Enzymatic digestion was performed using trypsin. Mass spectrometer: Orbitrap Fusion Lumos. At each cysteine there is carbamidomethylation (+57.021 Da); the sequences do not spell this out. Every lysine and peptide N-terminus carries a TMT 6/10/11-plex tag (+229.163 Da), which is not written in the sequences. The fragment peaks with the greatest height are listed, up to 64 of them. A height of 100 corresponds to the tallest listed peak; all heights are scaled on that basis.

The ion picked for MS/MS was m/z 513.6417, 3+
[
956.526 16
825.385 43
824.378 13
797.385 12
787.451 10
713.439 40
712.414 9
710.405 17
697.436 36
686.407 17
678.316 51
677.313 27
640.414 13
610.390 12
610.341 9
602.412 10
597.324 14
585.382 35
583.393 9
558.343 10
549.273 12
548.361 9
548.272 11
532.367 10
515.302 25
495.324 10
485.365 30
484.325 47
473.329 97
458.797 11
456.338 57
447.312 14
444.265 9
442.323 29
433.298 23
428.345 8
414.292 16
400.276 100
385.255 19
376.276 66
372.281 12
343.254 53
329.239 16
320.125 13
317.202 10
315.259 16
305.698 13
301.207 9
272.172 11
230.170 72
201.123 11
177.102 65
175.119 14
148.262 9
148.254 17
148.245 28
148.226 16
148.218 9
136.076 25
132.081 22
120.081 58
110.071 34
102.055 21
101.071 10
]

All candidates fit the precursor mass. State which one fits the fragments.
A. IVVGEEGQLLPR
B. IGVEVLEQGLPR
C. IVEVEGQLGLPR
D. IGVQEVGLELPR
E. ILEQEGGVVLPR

Option: E; peptide: ILEQEGGVVLPR. For the b and y ions, the match counts are 5 for A, 5 for B, 5 for C, 5 for D and 12 for E.

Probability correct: 99%
Fragment ions:
101.07: Q immonium
102.06: E immonium
175.12: y1+
230.17: whole tag
272.17: y2+
315.26: a1+
343.25: b1+
385.26: y3+
428.35: a2+
456.34: b2+
484.33: y4+
583.39: y5+
585.38: b3+
640.41: y6+
697.44: y7+
713.44: b4+
956.53: b7+